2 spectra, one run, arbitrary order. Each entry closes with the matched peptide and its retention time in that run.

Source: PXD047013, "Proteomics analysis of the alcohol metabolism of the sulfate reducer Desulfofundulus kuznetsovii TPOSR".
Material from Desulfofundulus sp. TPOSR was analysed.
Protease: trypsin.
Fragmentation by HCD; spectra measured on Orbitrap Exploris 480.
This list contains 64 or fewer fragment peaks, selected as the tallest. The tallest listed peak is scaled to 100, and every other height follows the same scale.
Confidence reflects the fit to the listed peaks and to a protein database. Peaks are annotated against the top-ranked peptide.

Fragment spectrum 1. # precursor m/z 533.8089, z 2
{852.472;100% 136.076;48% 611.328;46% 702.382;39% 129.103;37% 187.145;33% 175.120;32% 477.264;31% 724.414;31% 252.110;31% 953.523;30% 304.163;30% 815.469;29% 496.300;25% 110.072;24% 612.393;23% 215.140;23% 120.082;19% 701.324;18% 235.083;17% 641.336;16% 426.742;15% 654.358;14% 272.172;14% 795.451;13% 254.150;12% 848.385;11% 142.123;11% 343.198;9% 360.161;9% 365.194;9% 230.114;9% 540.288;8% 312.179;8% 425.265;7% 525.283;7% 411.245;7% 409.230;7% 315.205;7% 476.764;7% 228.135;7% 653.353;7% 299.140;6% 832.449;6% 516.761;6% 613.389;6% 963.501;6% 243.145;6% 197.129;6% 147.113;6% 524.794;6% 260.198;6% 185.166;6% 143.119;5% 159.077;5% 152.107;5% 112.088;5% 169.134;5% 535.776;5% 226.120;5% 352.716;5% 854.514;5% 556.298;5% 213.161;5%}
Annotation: 110.072 -> imm H | 112.088 -> imm R-NH3 | 159.077 -> TG internal | 175.120 -> y1 | 187.145 -> a2 | 197.129 -> b2-H2O | 215.140 -> b2 | 230.114 -> TGA internal | 254.150 -> b3-H2O | 312.179 -> y2 | 315.205 -> a4 | 343.198 -> b4 | 425.265 -> y3 | 426.742 -> y8++ | 477.264 -> y9++ | 496.300 -> y4 | 611.328 -> y5 | 724.414 -> y6 | 795.451 -> y7 | 852.472 -> y8 | 953.523 -> y9
Top candidate: LTGALDALHR
Confidence: 99%
Elution time: 19.0 minutes

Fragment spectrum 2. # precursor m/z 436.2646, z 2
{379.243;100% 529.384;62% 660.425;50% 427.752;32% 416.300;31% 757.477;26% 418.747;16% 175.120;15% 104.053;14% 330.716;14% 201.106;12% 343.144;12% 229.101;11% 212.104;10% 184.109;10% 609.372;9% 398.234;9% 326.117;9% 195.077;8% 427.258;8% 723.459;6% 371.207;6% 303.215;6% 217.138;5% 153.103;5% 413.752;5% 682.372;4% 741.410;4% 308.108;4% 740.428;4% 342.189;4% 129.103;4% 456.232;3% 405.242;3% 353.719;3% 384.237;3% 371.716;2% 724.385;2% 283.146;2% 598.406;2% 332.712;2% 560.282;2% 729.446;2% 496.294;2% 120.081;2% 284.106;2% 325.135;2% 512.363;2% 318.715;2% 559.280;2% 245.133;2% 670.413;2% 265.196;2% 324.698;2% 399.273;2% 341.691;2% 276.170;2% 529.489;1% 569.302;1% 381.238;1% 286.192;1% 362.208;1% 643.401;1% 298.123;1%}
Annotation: 104.053 -> imm M | 175.120 -> y1 | 184.109 -> a2 | 195.077 -> b2-NH3 | 201.106 -> PM-CO internal | 212.104 -> b2 | 217.138 -> MI-CO internal | 229.101 -> PM internal | 245.133 -> MI internal | 265.196 -> y4++ | 286.192 -> y2-NH3 | 303.215 -> y2 | 325.135 -> b3-H2O | 326.117 -> b3-NH3 | 330.716 -> y5++ | 343.144 -> b3 | 379.243 -> y6++ | 399.273 -> y3-NH3 | 416.300 -> y3 | 427.258 -> p-H2O++ | 427.752 -> p-NH3++ | 456.232 -> b4 | 512.363 -> y4-NH3 | 529.384 -> y4 | 643.401 -> y5-NH3 | 660.425 -> y5 | 757.477 -> y6
Top candidate: NPMIIKR
Confidence: 99%
Elution time: 13.2 minutes